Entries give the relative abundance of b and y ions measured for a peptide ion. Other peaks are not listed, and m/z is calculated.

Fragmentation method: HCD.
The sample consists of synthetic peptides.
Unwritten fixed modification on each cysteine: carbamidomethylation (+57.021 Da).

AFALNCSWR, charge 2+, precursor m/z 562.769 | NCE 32
175.119 12 y1
219.113 100 b2
290.150 56 b3
304.634 1 y4++
361.198 8 y2
361.656 5 y5++
403.234 2 b4
418.198 5 y6++
448.230 16 y3
453.716 2 y7++
517.277 1 b5
527.250 2 y8++
608.261 28 y4
677.308 1 b6
722.304 93 y5
835.388 59 y6
906.425 99 y7
1053.493 2 y8

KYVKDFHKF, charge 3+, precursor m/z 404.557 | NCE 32
166.086 61 y1
216.124 15 y3++
289.658 46 y4++
292.166 15 b2
294.181 76 y2
317.682 3 b5++
347.171 8 y5++
391.234 19 b3
411.219 38 y6++
431.240 70 y3
459.745 46 b7++
460.753 42 y7++
523.793 7 b8++
542.285 47 y8++
578.309 34 y4
634.356 4 b5
693.336 52 y5
821.430 100 y6
918.483 19 b7
920.499 20 y7

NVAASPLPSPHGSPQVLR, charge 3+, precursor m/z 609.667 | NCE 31
175.119 8 y1
214.119 57 b2
285.156 31 b3
288.203 2 y2
356.193 7 b4
447.251 12 y8++
495.778 38 y9++
539.294 5 y10++
587.820 100 y11++
612.383 9 y5
644.362 10 y12++
692.888 54 y13++
699.415 6 y6
736.404 38 y14++
756.436 21 y7
771.923 22 y15++
807.442 67 y16++
893.495 9 y8
990.548 30 y9
1077.580 9 y10
1174.633 64 y11
1287.717 2 y12
1384.770 1 y13

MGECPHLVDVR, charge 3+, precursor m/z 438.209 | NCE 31
175.119 8 y1
189.069 5 b2
274.187 100 y2
318.112 1 b3
356.631 1 b6++
369.716 12 y6++
389.214 5 y3
418.243 17 y7++
488.283 10 y4
498.258 9 y8++
562.779 2 y9++
591.290 25 y10++
601.367 16 y5
712.254 1 b6
738.426 9 y6
835.478 28 y7
995.509 3 y8

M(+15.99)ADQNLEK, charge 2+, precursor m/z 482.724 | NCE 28
147.113 73 y1
219.080 35 b2
276.155 34 y2
334.107 10 b3
389.239 12 y3
503.282 16 y4
631.341 31 y5
746.368 100 y6
817.405 54 y7

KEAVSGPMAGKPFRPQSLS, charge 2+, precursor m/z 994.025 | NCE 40
258.145 29 b2
329.182 35 b3
428.250 11 b4
434.225 3 y4
515.282 7 b5
531.277 23 y5
572.304 8 b6
687.378 10 y6
834.447 6 y7
931.500 100 y8
1059.595 13 y9
1116.616 49 y10
1187.653 28 y11
1318.694 8 y12
1415.746 21 y13
1472.768 18 y14
1559.800 11 y15

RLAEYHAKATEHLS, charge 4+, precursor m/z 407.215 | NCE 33
106.050 15 y1
110.071 100 imm(H)
219.134 8 y2
235.640 1 b4++
270.192 17 b2
286.156 1 y8+++
293.645 1 y5++
331.842 2 y9+++
341.230 29 b3
347.526 2 b9+++
356.193 6 y3
381.209 2 b10+++
385.701 29 b6++
386.196 12 y10+++
393.211 1 y7++
421.219 9 b7++
424.223 1 b11+++
428.730 3 y8++
469.909 32 b12+++
470.272 62 b4
485.267 6 b8++
497.259 6 y9++
507.604 1 b13+++
520.785 5 b9++
571.309 3 b10++
578.791 1 y10++
586.283 4 y5
633.336 38 b5
635.831 8 b11++
643.312 1 y11++
657.320 3 y6
704.360 2 b12++
770.394 5 b6
785.415 2 y7
841.432 4 b7
856.452 2 y8